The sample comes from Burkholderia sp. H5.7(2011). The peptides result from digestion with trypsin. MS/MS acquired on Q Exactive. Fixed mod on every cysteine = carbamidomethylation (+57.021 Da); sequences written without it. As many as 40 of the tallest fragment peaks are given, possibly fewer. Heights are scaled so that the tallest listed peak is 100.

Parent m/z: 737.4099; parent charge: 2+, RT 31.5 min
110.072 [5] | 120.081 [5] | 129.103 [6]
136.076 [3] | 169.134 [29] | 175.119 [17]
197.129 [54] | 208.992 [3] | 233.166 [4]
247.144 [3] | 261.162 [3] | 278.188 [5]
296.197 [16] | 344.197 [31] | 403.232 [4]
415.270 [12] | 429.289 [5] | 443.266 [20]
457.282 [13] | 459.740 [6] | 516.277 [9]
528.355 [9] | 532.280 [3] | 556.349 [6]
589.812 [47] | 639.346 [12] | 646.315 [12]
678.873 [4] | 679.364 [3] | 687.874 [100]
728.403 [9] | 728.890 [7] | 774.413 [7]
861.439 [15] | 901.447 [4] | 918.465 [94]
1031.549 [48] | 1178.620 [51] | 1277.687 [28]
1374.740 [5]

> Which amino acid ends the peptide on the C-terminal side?
Arginine, R.

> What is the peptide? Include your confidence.
VPVFLGSKNEVER, probability 99%

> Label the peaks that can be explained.
y1 = 175.119, y3 = 403.232, y5 = 646.315, y6 = 774.413, y7 = 861.439, y8 = 918.465, y8++ = 459.740, y9 = 1031.549, y9++ = 516.277, y10 = 1178.620, y10++ = 589.812, y11 = 1277.687, y11++ = 639.346, y12 = 1374.740, y12++ = 687.874, b2 = 197.129, b3 = 296.197, b4 = 443.266, b5 = 556.349, y8-NH3 = 901.447, y12-H2O++ = 678.873, y12-NH3++ = 679.364, b3-H2O = 278.188, a2 = 169.134, a4 = 415.270, a5 = 528.355, p-H2O++ = 728.403, p-NH3++ = 728.890, int. FL-CO = 233.166, int. VF = 247.144, int. FL = 261.162, int. PVF = 344.197, int. PVFL = 457.282, imm(F) = 120.081